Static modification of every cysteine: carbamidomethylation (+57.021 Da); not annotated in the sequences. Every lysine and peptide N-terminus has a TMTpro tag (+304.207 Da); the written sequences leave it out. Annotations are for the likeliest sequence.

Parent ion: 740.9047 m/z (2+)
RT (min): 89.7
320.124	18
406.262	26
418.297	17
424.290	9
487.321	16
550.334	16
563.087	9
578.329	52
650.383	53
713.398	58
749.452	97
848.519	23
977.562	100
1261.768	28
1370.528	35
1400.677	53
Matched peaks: 320.124 y2, 406.262 b1, 650.383 b3, 749.452 b4, 848.519 b5, 977.562 b6
Interpretation: TPFVVEIADW
Confidence: high
Elemental formula: C65[13C]7H106N12[15N]2O19 | Calculated mass: 1479.7934 Da | Explained intensity: 52% | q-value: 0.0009 | From protein: Peptidyl-prolyl cis-trans isomerase C (PPIC, P45877) | Protein's organism: Homo sapiens | Measured neutral mass: 1479.795 Da

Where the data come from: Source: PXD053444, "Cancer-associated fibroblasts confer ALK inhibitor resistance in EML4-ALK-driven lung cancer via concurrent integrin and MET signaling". The sample is from Homo sapiens. Experimental condition: run type: fraction series; extract: whole proteome (no phospho-enrichment); tmt channels: vehicle (DMSO) or ALK inhibitor (AL1), monoculture or coculture with fibroblasts, 4 replicates each; fraction: 15. Cleaved with trypsin. MS used: Q Exactive.